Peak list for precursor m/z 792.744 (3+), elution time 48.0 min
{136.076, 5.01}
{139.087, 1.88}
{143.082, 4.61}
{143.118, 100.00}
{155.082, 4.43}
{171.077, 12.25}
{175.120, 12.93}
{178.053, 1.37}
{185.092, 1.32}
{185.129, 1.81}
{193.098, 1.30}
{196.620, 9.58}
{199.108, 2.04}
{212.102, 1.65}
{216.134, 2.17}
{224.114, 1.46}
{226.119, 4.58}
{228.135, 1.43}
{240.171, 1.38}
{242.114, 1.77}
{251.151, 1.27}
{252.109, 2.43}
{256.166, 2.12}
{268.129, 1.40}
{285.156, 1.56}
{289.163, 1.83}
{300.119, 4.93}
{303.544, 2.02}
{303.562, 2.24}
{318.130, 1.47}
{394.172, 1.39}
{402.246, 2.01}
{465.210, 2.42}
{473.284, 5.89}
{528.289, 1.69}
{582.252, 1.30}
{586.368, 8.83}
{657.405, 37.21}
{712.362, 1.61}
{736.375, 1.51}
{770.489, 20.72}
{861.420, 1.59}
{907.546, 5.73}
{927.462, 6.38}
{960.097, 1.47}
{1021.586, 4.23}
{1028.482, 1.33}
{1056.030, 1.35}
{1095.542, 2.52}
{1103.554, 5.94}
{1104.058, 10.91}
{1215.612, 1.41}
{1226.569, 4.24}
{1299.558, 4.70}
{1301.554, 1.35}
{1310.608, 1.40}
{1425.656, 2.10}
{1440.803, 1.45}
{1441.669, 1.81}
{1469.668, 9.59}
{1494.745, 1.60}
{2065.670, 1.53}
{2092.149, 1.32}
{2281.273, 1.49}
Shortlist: {"[Carbamidomethyl]-LPESERLPC[Carbamidomethyl]SENHLALALNR": "moderate"}
What each peak is: 143.118 is a1 | 175.120 is y1 | 185.129 is int(LA) | 224.114 is int(NH-CO) | 228.135 is int(LN) | 240.171 is a2 | 251.151 is int(HL) | 252.109 is int(NH) | 256.166 is int(ALA) | 289.163 is y2 | 402.246 is y3 | 473.284 is y4 | 586.368 is y5 | 657.405 is y6 | 712.362 is int(PESERL) | 770.489 is y7 | 907.546 is y8 | 1021.586 is y9 | 1103.554 is y19(2+) | 1104.058 is y19(2+) isotope | 1441.669 is a12 | 1469.668 is b12 | 1494.745 is y13

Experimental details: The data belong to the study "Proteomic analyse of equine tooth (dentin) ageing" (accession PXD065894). Sample: Equus caballus. Sample conditions: material: dentin. Digestion enzyme: trypsin. The spectra were recorded on Q Exactive HF.